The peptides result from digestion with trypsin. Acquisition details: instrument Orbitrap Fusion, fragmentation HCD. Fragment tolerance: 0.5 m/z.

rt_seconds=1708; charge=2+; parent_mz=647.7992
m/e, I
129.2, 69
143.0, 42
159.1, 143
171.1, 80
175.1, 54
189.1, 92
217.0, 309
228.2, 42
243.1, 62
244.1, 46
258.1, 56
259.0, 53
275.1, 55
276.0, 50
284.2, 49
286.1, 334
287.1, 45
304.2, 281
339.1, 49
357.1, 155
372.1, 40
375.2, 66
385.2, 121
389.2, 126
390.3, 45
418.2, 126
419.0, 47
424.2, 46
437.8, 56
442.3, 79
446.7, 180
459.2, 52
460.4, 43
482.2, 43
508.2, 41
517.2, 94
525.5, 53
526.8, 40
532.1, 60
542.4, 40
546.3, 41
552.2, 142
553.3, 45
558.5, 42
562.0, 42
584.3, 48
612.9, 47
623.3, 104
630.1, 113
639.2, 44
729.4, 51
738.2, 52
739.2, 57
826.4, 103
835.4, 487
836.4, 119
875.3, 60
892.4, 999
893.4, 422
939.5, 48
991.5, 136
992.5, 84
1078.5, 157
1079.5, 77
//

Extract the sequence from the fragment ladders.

Taking the precursor at m/z 647.7992 with its charge of 2+, we get a neutral mass of 1293.584 Da.

y ladder (C-terminus first), start = water + proton (19.018):
y2 275.1: +256.1 = possibly K/Q + K/Q
y3 389.2: +114.1 = N
y4 552.2: +163.0 = Y
y5 623.3: +71.1 = A
y7 835.4: +212.1 = possibly D + P, or L/I + V (order not shown)
y8 892.4: +57.0 = G
y9 991.5: +99.1 = V
y10 1078.5: +87.0 = S
How far from the last y ion to MH+? 216.1 = possibly D + T, or E + S (order not shown)

We read the b series from the N-terminus, starting from a proton (1.007):
b2 217.0: +216.0 = possibly D + T, or E + S (order not shown)
b3 304.2: +87.2 = S

That gives <gap 216.0>SVG<gap 212.1>AYN<gap 256.1>; these steps do not settle the rest.

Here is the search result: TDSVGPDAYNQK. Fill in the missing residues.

- TD: calculated 216.075, observed 216.0
- PD: calculated 212.080, observed 212.1
- QK: calculated 256.154, observed 256.1
The peptide's calculated mass is 1293.584 Da.

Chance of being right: 99%
Fragment matches: 129.2: y1-H2O, 189.1: a2, 217.0: b2, 258.1: y2-NH3, 275.1: y2, 286.1: b3-H2O, 304.2: b3, 375.2: a4, 385.2: b4-H2O, 389.2: y3, 390.3: y3 13C, 418.2: y7++, 442.3: b5-H2O, 446.7: y8++, 552.2: y4, 553.3: y4 13C, 623.3: y5, 835.4: y7, 836.4: y7 13C, 892.4: y8, 893.4: y8 13C, 991.5: y9, 992.5: y9 13C, 1078.5: y10, 1079.5: y10 13C